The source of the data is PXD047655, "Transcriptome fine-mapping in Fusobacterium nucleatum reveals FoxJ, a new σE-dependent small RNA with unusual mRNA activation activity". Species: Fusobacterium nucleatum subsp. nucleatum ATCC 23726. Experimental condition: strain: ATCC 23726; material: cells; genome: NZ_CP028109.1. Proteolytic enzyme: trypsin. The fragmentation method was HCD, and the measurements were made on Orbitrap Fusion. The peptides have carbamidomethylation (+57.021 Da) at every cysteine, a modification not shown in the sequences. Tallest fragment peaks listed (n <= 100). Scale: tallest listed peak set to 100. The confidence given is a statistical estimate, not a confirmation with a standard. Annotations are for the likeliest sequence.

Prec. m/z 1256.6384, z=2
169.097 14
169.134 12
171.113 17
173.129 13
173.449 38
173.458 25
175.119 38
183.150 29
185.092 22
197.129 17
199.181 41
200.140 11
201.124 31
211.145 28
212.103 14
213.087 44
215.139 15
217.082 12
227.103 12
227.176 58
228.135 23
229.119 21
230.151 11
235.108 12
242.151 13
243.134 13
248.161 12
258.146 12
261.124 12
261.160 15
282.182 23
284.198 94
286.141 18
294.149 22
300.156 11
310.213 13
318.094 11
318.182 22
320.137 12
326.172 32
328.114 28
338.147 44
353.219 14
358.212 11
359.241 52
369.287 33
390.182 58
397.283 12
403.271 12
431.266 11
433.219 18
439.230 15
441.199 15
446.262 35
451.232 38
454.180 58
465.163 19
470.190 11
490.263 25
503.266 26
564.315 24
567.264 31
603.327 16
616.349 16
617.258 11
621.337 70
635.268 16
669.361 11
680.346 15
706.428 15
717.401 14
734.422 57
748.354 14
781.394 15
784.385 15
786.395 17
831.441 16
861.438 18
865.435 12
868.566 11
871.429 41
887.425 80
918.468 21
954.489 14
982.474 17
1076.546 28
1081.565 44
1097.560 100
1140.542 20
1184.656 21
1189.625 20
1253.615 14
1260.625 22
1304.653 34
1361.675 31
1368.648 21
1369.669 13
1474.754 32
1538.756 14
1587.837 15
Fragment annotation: 294.149 is y2; 454.180 is y3; 567.264 is y4; 680.346 is y5; 781.394 is y6; 982.474 is y8; 1140.542 is y10; 1253.615 is y11; 1368.648 is y12; 1538.756 is y14; 227.176 is b2; 284.198 is b3; 397.283 is b4; 861.438 is b8; 230.151 is y2-CH4SO; 390.182 is y3-CH4SO; 503.266 is y4-CH4SO; 616.349 is y5-CH4SO; 717.401 is y6-CH4SO; 831.441 is y7-CH4SO; 918.468 is y8-CH4SO; 1076.546 is y10-CH4SO; 1189.625 is y11-CH4SO; 1304.653 is y12-CH4SO; 1474.754 is y14-CH4SO; 1587.837 is y15-CH4SO; 199.181 is a2; 369.287 is a4
Candidate sequences:
* LLGIFSDDLGIDLGTSNTLICM[Oxidation]K: 50%
* ILGIFSDDLGIDLGTSNTLICM[Oxidation]K: 50%